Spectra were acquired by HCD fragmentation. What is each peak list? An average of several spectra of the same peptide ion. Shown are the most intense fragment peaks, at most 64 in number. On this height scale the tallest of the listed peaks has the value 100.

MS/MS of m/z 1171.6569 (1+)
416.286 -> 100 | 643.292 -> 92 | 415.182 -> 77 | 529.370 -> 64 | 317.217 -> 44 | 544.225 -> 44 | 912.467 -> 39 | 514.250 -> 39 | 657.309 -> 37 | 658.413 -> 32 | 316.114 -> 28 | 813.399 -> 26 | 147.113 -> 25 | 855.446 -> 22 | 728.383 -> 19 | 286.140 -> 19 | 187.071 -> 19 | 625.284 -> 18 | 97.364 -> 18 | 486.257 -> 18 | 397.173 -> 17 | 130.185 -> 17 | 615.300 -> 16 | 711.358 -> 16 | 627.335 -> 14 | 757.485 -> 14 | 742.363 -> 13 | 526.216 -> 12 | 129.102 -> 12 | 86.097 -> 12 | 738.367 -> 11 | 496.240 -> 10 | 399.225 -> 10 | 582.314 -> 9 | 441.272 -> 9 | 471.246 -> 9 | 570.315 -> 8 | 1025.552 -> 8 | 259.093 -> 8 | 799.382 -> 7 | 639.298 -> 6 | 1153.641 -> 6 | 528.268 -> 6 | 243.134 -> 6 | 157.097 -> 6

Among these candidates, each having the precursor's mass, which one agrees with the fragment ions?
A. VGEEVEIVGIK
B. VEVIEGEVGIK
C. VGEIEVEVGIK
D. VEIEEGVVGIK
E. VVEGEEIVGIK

A. Count of matched b and y ions: 14 for A, 9 for B, 11 for C, 8 for D and 10 for E.

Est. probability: 0.99
Assignments: 86.097 [L/I immonium]; 129.102 [a2]; 147.113 [y1]; 157.097 [b2]; 187.071 [int GE]; 243.134 [int EI]; 259.093 [int EE]; 286.140 [b3]; 316.114 [int GEE]; 317.217 [y3]; 399.225 [int EIVG]; 415.182 [b4]; 416.286 [y4]; 441.272 [int VEIV]; 471.246 [int EVEI]; 486.257 [a5]; 496.240 [b5-H2O]; 514.250 [b5]; 529.370 [y5]; 615.300 [a6]; 625.284 [b6-H2O]; 643.292 [b6]; 658.413 [y6]; 738.367 [b7-H2O]; 757.485 [y7]; 855.446 [b8]; 912.467 [b9]; 1025.552 [b10]; 1153.641 [p-H2O]